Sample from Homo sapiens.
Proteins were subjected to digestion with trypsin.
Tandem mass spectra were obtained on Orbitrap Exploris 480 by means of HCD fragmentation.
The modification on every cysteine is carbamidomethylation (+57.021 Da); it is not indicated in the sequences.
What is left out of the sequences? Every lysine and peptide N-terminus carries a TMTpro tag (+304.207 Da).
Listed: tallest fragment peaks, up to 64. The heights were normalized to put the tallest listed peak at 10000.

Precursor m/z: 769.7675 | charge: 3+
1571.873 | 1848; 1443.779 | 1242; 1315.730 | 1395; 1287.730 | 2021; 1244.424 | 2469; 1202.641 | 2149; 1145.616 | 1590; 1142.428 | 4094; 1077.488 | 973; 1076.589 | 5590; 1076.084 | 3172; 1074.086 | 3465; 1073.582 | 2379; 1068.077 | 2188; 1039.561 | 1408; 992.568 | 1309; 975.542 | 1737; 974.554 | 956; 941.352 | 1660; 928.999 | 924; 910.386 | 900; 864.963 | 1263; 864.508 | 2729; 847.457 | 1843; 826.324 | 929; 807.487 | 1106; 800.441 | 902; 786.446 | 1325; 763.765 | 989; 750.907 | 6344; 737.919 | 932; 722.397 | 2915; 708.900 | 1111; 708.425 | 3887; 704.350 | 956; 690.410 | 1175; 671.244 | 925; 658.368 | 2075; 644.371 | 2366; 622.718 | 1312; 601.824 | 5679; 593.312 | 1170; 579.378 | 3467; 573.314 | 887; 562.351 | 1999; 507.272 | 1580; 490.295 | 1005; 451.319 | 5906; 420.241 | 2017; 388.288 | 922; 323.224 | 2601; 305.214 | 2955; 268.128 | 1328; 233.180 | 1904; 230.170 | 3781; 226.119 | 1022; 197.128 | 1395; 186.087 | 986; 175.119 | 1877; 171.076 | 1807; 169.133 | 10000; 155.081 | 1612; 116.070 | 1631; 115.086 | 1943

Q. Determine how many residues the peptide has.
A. 15 amino acid residues.

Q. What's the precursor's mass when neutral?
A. Evaluating 3 × (m/z − 1.00728) gives 2306.281 Da.

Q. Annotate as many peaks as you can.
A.
451.319  y1
579.378  y2
708.425  y3
807.487  y4
864.508  y5
992.568  y6
847.457  b4
1145.616  b7
573.314  b7²⁺
1202.641  b8
601.824  b8²⁺
1315.730  b9
658.368  b9²⁺
1443.779  b10
722.397  b10²⁺
750.907  b11²⁺
800.441  b12²⁺
864.963  b13²⁺
928.999  b14²⁺
562.351  y2-NH3
690.410  y3-H2O
974.554  y6-H2O
975.542  y6-NH3
1571.873  y12-H2O
593.312  b8-NH3²⁺
1287.730  a9
763.765  precursor-H2O³⁺
186.087  internal-GQ
305.214  tag ion

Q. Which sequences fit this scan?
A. QREELGQGLQGVEQK [98%]